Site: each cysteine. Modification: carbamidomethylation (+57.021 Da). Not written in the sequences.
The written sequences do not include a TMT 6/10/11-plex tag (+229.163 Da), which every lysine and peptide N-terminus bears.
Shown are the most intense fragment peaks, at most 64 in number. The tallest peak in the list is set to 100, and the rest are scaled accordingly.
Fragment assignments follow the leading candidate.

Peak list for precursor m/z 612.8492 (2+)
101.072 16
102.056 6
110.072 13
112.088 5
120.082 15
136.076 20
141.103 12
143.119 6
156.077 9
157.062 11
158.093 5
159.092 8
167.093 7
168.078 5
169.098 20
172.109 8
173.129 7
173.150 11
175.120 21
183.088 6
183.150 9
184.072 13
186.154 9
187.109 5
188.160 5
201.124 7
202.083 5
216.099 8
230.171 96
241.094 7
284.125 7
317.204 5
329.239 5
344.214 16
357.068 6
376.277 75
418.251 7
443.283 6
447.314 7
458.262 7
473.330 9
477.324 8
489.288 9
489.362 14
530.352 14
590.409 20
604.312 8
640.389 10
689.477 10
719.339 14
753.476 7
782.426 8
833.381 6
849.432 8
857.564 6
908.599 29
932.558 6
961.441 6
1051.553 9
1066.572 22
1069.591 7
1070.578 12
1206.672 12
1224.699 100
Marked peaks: immonium F 120.082, whole tag 230.171, b1 344.214, y1 376.277, b2 443.283, y5 782.426, b6 849.432, precursor 1224.699
Suggested sequence: NVGSFDK (confidence 0.80)

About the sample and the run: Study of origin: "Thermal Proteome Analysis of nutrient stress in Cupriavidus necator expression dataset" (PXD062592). The sample material stems from Cupriavidus necator H16. Experimental condition: strain: H16; material: cells. The proteins underwent trypsin digestion. Instrument = Q Exactive. Fragments with a clear isotope pattern were recalculated as singly charged ions.